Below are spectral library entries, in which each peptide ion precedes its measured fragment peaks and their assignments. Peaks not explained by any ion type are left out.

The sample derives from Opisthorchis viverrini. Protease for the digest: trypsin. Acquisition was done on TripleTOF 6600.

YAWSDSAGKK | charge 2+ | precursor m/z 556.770
- 136.075	23 immonium Y
- 207.115	19 a2+
- 235.108	15 b2+
- 403.268	5 y4+
- 421.190	10 b3+
- 475.246	10 y9++
- 490.301	8 y5+
- 692.360	44 y7+
- 878.440	46 y8+
- 1112.542	100 p+
Conf.: almost certain, 99%

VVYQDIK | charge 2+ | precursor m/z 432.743
- 136.076	2 immonium Y
- 147.111	2 y1+
- 171.149	38 a2+
- 199.144	23 b2+
- 260.198	6 y2+
- 292.130	1 internal-YQ
- 375.224	2 y3+
- 407.157	5 internal-YQD
- 503.283	3 y4+
- 520.236	1 internal-YQDI
- 605.290	2 b5+
- 666.346	100 y5+
- 765.415	16 y6+
Conf.: almost certain, 99%